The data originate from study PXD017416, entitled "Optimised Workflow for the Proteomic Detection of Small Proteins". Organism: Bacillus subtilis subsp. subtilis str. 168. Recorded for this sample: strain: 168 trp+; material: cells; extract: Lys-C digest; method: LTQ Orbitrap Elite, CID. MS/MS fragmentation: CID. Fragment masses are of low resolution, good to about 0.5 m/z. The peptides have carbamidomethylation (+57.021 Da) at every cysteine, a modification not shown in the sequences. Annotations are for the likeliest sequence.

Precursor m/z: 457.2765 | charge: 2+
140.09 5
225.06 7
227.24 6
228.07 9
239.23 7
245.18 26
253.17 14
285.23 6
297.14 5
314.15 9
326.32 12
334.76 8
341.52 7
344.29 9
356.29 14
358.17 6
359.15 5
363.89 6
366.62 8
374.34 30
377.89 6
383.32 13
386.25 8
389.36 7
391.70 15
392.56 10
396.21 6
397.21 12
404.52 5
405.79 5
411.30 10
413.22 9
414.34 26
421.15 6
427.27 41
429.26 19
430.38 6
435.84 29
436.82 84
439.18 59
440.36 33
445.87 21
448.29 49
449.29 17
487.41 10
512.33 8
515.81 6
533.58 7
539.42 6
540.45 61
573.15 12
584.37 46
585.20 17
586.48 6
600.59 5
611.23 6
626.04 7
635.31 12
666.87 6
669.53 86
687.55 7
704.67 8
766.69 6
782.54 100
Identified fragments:
245.18  y2
374.34  y3
487.41  y4
600.59  y5
314.15  b2
427.27  b3
540.45  b4
669.53  b5
782.54  b6
227.24  y2-18
356.29  y3-18
297.14  b2-17
448.29  precursor-18^2+
ID: [+43.0058]-NRLLELL (0.85) or none of these (0.15)
Molecular formula: C40H72N12O12
Matched intensity: 40%
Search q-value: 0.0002
Taxon: Bacillus subtilis